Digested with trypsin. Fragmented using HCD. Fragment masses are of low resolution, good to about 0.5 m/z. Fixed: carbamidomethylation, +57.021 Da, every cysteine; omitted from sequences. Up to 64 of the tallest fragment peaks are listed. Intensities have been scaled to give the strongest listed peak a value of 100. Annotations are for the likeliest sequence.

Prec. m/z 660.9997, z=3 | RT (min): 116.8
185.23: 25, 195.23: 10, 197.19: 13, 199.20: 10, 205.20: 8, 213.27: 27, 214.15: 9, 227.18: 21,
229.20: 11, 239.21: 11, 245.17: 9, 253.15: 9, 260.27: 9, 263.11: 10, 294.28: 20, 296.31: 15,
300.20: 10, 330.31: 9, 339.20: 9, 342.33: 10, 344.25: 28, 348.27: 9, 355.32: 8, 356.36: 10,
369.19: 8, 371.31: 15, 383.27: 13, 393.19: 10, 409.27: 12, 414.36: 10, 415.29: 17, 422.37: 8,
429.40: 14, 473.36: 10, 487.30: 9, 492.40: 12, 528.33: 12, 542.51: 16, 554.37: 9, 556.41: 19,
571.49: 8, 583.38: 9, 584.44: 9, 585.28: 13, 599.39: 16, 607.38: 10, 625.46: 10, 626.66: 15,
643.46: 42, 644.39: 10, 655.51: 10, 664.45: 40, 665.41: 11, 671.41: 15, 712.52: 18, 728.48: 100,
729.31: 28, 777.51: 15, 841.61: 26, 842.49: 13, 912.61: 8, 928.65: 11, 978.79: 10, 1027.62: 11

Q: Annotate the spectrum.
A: [(294.28, "y(2)"), (409.27, "y(3)"), (556.41, "y(4)"), (671.41, "y(5)"), (728.48, "y(6)"), (841.61, "y(7)"), (912.61, "y(8)"), (1027.62, "y(9)"), (213.27, "b(2)"), (429.40, "b(4)"), (542.51, "b(5)"), (655.51, "b(6)"), (712.52, "b(7)"), (296.31, "b(3)-H2O"), (729.31, "y(6) 13C"), (842.49, "y(7) 13C")]

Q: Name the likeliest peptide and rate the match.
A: VLTDILGLEDALGDM(+15.99)DFK (prob. 99%)

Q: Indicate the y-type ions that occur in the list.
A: y2, y3, y4, y5, y6, y7, y8 and y9.